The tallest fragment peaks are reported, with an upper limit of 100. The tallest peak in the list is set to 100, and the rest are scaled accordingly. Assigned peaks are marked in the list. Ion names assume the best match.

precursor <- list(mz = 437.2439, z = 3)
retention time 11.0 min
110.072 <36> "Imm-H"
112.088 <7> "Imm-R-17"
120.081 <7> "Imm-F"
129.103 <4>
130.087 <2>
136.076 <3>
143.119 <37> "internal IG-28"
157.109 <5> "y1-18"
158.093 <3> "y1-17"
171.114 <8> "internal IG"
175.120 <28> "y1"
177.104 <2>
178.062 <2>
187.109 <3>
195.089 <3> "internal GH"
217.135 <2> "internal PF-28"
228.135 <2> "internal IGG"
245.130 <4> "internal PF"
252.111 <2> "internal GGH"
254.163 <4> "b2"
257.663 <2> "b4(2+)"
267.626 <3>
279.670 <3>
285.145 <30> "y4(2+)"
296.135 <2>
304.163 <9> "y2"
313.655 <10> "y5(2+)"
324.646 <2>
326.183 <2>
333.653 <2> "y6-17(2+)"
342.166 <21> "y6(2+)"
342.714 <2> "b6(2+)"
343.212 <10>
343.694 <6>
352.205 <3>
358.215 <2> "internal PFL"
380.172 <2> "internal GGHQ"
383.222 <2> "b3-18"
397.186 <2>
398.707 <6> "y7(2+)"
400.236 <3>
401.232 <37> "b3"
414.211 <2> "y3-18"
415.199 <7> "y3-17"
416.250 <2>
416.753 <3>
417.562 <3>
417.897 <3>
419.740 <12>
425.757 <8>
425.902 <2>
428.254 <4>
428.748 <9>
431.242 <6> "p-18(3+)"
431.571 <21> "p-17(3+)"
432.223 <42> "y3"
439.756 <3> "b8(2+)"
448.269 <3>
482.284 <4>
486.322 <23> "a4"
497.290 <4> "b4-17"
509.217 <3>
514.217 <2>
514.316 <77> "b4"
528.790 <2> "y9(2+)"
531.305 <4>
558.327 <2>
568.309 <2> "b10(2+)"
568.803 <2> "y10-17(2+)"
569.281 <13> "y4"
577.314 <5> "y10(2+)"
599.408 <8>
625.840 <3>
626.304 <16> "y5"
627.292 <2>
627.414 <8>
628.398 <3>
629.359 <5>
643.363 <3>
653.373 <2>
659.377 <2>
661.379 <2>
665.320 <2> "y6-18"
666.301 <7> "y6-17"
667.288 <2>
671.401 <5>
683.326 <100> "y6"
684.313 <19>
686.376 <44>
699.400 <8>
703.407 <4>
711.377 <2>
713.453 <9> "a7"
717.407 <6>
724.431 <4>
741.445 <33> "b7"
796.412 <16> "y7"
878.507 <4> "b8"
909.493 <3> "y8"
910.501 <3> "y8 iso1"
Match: RPFLIGGHQER
Estimated probability: 99%
PTMs: none
Formula: C58H92N20O15
Calculated mass: 1308.7051 Da
Precursor error: +3.6 ppm
Backbone bonds with an ion: 10 of 10
Measured neutral mass: 1308.710 Da
Stretches of unproven order: none

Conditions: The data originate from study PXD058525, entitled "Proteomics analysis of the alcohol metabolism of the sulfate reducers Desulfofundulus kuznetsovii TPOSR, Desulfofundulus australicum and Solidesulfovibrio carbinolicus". Protein digestion was performed with trypsin. Fragmentation by HCD; spectra measured on Orbitrap Exploris 480.